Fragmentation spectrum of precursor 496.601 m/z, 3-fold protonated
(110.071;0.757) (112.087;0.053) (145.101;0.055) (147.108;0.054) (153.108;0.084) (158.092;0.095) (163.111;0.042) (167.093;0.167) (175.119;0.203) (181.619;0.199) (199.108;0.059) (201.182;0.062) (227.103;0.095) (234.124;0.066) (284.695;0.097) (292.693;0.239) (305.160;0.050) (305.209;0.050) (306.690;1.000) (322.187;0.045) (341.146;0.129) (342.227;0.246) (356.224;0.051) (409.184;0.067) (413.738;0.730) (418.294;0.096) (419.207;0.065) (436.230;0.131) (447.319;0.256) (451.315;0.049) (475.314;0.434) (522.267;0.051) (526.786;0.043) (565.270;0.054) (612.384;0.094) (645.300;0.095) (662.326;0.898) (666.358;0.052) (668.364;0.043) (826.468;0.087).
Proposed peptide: (+304.21)-LH(+57.02)VDPENFR
Probability correct: 65%
Runners-up: none
Observed mass: 1486.781 Da
Identified fragments:
175.12,y1+
322.19,y2+
436.23,y3+
565.27,y4+
662.33,y5+
418.29,b1+
612.38,b2+
306.69,b2++
356.22,b3++
826.47,b4+
413.74,b4++
526.79,b6++
158.09,y1-NH3+
305.16,y2-NH3+
419.21,y3-NH3+
645.30,y5-NH3+
199.11,int PE-CO
227.10,int PE
341.15,int PEN
409.18,int H(+57.02)VD
110.07,H immonium
112.09,R-NH3 immonium
305.21,intact tag

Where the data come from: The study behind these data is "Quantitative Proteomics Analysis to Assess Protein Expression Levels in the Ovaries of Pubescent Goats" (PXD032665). The sample was taken from Capra hircus. Conditions of this sample: strain: Anhui white goat; material: ovary; itraq mix: prepubertal and pubertal ovaries. Enzyme used for proteolysis: trypsin. Measured on Q Exactive HF.